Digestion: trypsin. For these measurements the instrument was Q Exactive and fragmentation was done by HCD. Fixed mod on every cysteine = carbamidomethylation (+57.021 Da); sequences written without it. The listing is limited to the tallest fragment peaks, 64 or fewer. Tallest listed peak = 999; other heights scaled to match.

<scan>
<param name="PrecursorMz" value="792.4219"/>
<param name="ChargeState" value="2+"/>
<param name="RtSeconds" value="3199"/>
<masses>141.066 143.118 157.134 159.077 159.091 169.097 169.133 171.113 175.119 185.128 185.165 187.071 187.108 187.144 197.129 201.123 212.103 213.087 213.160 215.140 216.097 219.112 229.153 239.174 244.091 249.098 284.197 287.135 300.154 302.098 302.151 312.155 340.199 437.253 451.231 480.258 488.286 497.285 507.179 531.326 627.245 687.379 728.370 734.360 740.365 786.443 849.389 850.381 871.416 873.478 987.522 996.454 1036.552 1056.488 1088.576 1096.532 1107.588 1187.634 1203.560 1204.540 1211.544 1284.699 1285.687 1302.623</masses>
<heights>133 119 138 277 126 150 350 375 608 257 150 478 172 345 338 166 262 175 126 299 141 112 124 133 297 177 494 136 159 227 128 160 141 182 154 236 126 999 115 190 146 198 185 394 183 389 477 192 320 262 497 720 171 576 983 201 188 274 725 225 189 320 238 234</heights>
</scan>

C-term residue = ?
Arginine (R).

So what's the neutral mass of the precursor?
1582.829 Da; that is (m/z − 1.00728) times 2.

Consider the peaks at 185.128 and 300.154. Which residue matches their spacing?
The gap is 115.026, which matches aspartate (D), residue mass 115.027.

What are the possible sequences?
- LADPVTNSVQALAER (99%)

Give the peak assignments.
a2 = 157.134, y1 = 175.119, b2 = 185.128, y2-NH3 = 287.135, b3 = 300.154, internal-DPV = 312.155, y4 = 488.286, y6 = 687.379, y7 = 786.443, y8 = 873.478, y9 = 987.522, y10 = 1088.576, y11 = 1187.634, y12 = 1284.699